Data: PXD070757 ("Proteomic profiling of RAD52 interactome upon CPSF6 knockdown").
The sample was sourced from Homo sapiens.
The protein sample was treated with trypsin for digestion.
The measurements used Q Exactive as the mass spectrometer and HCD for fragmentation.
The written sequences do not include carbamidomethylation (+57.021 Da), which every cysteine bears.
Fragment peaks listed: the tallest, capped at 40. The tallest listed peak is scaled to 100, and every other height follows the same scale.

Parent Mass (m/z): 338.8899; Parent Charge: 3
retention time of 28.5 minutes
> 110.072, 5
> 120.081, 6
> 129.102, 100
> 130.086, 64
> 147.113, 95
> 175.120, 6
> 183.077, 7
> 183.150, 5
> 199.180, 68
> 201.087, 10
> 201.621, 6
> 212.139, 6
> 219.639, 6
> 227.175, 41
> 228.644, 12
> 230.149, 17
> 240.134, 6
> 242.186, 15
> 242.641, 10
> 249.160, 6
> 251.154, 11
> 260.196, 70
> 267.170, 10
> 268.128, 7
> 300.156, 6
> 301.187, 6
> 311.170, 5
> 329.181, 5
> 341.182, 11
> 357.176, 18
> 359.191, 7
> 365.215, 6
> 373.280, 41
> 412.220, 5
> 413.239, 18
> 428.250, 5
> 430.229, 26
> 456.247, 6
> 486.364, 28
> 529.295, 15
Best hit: TKEAVLLLK, probability 0.99
Calculated monoisotopic mass: 1013.6485 Da | Precursor mass error: -0.6 ppm | Intensity explained: 83% | Bond coverage: 7 of 8 | Protein's organism: Homo sapiens | Stretches of unproven order: T1-K2
Ion assignments:
> 110.072, 5 "?"
> 120.081, 6 "?"
> 129.102, 100 "y1-H2O+"
> 130.086, 64 "y1-NH3+"
> 147.113, 95 "y1+"
> 175.120, 6 "?"
> 183.077, 7 "EA-H2O internal"
> 183.150, 5 "?"
> 199.180, 68 "LL-CO internal"
> 201.087, 10 "EA internal"
> 201.621, 6 "?"
> 212.139, 6 "b2-H2O+"
> 219.639, 6 "?"
> 227.175, 41 "LL internal"
> 228.644, 12 "?"
> 230.149, 17 "b2+"
> 240.134, 6 "?"
> 242.186, 15 "y2-H2O+"
> 242.641, 10 "?"
> 249.160, 6 "?"
> 251.154, 11 "?"
> 260.196, 70 "y2+"
> 267.170, 10 "?"
> 268.128, 7 "?"
> 300.156, 6 "EAV internal"
> 301.187, 6 "?"
> 311.170, 5 "KEA-H2O internal"
> 329.181, 5 "KEA internal"
> 341.182, 11 "b3-H2O+"
> 357.176, 18 "?"
> 359.191, 7 "b3+"
> 365.215, 6 "?"
> 373.280, 41 "y3+"
> 412.220, 5 "b4-H2O+"
> 413.239, 18 "EAVL internal"
> 428.250, 5 "KEAV internal"
> 430.229, 26 "b4+"
> 456.247, 6 "?"
> 486.364, 28 "y4+"
> 529.295, 15 "b5+"